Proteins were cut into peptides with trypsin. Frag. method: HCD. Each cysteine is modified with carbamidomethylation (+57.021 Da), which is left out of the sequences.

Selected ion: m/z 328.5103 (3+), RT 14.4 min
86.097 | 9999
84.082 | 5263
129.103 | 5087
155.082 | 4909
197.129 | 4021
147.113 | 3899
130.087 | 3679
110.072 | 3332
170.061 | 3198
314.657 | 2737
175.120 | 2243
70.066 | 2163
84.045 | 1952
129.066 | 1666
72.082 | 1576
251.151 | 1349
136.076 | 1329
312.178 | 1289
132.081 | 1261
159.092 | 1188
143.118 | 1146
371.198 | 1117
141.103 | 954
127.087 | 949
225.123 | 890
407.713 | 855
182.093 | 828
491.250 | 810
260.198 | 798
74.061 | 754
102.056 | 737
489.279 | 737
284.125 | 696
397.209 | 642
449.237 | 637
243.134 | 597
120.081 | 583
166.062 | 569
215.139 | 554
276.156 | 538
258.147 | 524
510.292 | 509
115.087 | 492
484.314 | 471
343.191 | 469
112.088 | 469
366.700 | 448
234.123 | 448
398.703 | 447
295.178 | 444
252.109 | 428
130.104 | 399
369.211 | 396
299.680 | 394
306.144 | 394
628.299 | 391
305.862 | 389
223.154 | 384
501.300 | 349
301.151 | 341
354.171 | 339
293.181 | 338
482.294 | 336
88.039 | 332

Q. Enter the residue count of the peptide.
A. Residue count: 8.

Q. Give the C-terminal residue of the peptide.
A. That is lysine (K).

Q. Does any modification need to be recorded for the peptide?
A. No modifications to list.

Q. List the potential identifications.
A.
1. EILHNTEK (0.98)

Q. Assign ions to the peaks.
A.
y1++	74.061
imm(E-H2O)	84.045
imm(K-NH3)	84.082
imm(L/I)	86.097
a1	102.056
imm(H)	110.072
y1-H2O	129.103
y1-NH3	130.087
y1-H2O iso1	130.104
y1	147.113
a2	215.139
b2-H2O	225.123
b2	243.134
y2-H2O	258.147
y2	276.156
y5-NH3++	306.144
y5++	314.657
y6++	371.198
y4	491.250
y5	628.299

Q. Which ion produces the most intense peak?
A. The peak at m/z 86.097 comes from imm(L/I), that is, the immonium ion of leucine or isoleucine.

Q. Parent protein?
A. Leucine-rich repeat flightless-interacting protein 1 (LRRFIP1, Q32MZ4), residues 316 to 323.